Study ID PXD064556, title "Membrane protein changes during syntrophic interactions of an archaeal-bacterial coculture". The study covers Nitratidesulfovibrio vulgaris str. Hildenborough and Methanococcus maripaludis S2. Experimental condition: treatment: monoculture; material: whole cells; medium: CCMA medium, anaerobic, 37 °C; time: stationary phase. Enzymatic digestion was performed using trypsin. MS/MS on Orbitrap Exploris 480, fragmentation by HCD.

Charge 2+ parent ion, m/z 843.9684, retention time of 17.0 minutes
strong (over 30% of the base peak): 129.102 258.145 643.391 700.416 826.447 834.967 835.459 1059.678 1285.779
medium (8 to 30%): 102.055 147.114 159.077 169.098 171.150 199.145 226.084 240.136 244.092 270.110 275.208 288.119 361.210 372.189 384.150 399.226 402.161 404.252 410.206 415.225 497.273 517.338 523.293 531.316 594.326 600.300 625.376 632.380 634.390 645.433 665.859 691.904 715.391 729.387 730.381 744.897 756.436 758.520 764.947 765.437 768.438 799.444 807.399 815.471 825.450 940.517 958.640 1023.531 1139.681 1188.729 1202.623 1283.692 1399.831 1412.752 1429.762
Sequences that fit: {"GTENPETISIKIEKK": 0.99}
Calculated monoisotopic mass: 1685.9200 Da
Error: +1.4 ppm
Intensity explained: 65%
Backbone bonds with an ion: 13 of 14
From protein: ATP/GTP-binding site motif A (P-loop):Molybdopterin-guanine dinucleotide biosynthesis protein (mobB, Q6LXB1)
Protein positions: 215-229
Taxon: Methanococcus maripaludis
Residues the ladder does not order: I8-S9
Marked peaks: 102.055 = imm(E); 129.102 = y1-H2O+; 147.114 = y1+; 159.077 = b2+; 226.084 = internal EN-H2O; 240.136 = internal EK-H2O; 244.092 = internal EN; 258.145 = internal EK; 270.110 = b3-H2O+; 275.208 = y2+; 288.119 = b3+; 384.150 = b4-H2O+; 402.161 = b4+; 404.252 = y3+; 517.338 = y4+; 634.390 = y11-H2O++; 643.391 = y11++; 645.433 = y5+; 691.904 = y12-NH3++; 700.416 = y12++; 756.436 = y13-NH3++; 758.520 = y6+; 764.947 = y13++; 815.471 = y14++; 834.967 = precursor-H2O++; 835.459 = precursor-NH3++; 958.640 = y8+; 1059.678 = y9+; 1188.729 = y10+; 1283.692 = b12+; 1285.779 = y11+; 1399.831 = y12+; 1412.752 = b13+